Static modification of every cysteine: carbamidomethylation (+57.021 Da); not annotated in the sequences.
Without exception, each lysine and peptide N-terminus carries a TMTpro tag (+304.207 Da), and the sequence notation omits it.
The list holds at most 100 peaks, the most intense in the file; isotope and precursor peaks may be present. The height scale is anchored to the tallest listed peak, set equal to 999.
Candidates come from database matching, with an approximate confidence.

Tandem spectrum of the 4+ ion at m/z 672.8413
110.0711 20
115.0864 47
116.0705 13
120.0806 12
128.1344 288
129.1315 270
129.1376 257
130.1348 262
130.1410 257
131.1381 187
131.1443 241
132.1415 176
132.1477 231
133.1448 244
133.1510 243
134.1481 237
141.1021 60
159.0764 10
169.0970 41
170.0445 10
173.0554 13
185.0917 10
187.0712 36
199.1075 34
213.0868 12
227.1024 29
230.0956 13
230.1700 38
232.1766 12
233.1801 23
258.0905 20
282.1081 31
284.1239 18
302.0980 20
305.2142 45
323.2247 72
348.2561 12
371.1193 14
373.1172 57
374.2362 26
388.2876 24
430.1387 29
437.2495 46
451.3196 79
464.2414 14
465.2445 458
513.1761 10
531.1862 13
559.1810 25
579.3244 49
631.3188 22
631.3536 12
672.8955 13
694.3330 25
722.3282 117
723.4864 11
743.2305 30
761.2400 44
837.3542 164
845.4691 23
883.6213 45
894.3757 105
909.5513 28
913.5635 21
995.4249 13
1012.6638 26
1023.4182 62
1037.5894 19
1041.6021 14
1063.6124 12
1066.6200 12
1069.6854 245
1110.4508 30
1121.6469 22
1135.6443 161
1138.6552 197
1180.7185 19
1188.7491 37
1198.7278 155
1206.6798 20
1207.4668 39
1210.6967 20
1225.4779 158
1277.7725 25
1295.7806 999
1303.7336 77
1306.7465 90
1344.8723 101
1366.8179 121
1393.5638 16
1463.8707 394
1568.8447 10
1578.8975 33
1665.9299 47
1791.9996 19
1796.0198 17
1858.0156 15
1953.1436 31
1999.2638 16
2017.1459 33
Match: CPCDGESDPAPEGEKK
Match confidence: 0.99
Modifications: only the fixed ones
Elemental formula: C94[13C]21H185N23[15N]6O39S2
Calculated monoisotopic mass: 2687.3353 Da
Error: +0.3 ppm
Share of listed intensity explained: 82%
Bonds covered: 14 of 15
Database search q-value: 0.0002
Protein's organism: Rattus norvegicus
Order not fixed by the main ion series: P2-C3
Matched peaks:
reporter ion 128.1344
reporter ion 129.1315
reporter ion 129.1376
reporter ion 130.1348
reporter ion 130.1410
reporter ion 131.1381
reporter ion 131.1443
reporter ion 132.1415
reporter ion 132.1477
reporter ion 133.1448
reporter ion 133.1510
reporter ion 134.1481
internal PA-CO 141.1021
internal GE-CO 159.0764
internal PA 169.0970
internal DG 173.0554
internal DP-CO 185.0917
internal GE 187.0712
internal PE-CO 199.1075
internal DP 213.0868
internal PE 227.1024
internal PC-CO 230.0956
internal PC 258.0905
internal DPA 284.1239
internal DGE 302.0980
whole tag 305.2142
internal PCD 373.1172
internal PCDG 430.1387
a1 437.2495
y1 451.3196
b1 465.2445
internal PCDGE 559.1810
a3 694.3330
b3 722.3282
b4 837.3542
internal PEGEK 845.4691
y2 883.6213
b5 894.3757
a6 995.4249
y3 1012.6638
b6 1023.4182
y4 1069.6854
b7 1110.4508
y5-H2O 1180.7185
y5 1198.7278
b8-H2O 1207.4668
b8 1225.4779
y6-H2O 1277.7725
y6 1295.7806
y7 1366.8179
b10 1393.5638
y8 1463.8707
y9 1578.8975
y10 1665.9299

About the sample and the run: This sample is of Rattus norvegicus origin. The sample: material: hippocampus; time: aged (70 weeks old at start); tmt mix: ethanol gavage and water gavage rats; fraction: 16. Peptides were produced with trypsin as the protease. The spectra were recorded on Q Exactive HF.